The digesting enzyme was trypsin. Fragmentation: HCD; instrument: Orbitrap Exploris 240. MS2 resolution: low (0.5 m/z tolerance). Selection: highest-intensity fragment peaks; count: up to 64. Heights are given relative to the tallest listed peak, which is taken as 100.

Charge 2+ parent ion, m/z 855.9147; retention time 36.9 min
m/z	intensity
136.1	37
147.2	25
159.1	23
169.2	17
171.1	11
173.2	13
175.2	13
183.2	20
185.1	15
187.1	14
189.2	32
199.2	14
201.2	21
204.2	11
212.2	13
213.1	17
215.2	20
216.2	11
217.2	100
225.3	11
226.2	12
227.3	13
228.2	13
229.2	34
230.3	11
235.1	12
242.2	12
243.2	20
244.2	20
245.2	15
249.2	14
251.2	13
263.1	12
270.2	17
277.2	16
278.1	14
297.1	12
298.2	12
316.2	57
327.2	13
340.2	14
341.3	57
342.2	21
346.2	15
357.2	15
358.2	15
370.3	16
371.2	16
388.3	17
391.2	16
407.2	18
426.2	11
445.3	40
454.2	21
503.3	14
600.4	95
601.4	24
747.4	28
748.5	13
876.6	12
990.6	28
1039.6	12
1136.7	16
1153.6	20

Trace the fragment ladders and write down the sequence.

Since the precursor at m/z 855.9147 has charge 2+, its neutral mass is 1709.815 Da.

y series, read from the C-terminus, beginning at water plus a proton (19.018):
y1 147.2: +128.2 = K/Q
y3 388.3: +241.1 = possibly K/Q + L/I
y4 503.3: +115.0 = D
y5 600.4: +97.1 = P
y6 747.4: +147.0 = F
y7 876.6: +129.2 = E
y8 990.6: +114.0 = N
y9 1153.6: +163.0 = Y
MH+ exceeds the last y ion by 557.2, corresponding to an open gap

The b ladder begins at 1.007 (a proton) and is read from the N-terminus:
b2 217.2: +216.2 = possibly C + L/I, or D + T, or E + S
b3 316.2: +99.0 = V
b4 445.3: +129.1 = E

From b 445.3, y 1153.6 and the neutral mass: 112.9 = L/I

Sequence with mass gaps: <gap 216.2>VELYNEFPD<gap 241.1>(K/Q). I and L are not distinguished.

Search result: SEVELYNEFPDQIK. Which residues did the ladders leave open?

216.2 = SE (calculated 216.075)
241.1 = QI (calculated 241.143)
Whole peptide: calculated 1709.815 Da, measured 1709.815.

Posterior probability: 99%
Fragment matches: immonium Y 136.1, y1 147.2, a2 189.2, b2-H2O 199.2, b2 217.2, y2-H2O 242.2, b3-H2O 298.2, b3 316.2, y3-H2O 370.3, y3-NH3 371.2, y3 388.3, b4 445.3, y4 503.3, y5 600.4, y5 isotope 601.4, y6 747.4, y6 isotope 748.5, y7 876.6, y8 990.6, y9 1153.6